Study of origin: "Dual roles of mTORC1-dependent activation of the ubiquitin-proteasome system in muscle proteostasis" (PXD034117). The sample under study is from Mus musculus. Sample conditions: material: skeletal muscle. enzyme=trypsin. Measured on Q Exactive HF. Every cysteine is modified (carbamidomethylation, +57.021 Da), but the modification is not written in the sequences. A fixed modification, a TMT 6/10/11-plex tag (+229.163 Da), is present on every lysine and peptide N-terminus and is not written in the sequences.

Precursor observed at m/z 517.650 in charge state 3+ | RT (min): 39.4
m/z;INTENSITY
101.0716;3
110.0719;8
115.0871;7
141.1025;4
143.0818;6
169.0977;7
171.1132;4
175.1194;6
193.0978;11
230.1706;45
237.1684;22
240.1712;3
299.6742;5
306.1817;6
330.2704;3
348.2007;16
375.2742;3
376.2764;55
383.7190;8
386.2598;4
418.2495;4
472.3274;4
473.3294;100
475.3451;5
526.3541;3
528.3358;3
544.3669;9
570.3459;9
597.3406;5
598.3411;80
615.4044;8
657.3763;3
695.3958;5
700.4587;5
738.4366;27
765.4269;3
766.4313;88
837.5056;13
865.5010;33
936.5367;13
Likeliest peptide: ALPAEGPAAAPK
Match probability: 70%
Neutral mass: 1549.928 Da
Identified fragments: y2 (473.3294), y1 (376.2764), whole tag (230.1706), b7 (865.5010), y2(2+) (237.1684), a7 (837.5056), b8 (936.5367), y3 (544.3669), y4 (615.4044), y3-18 (526.3541)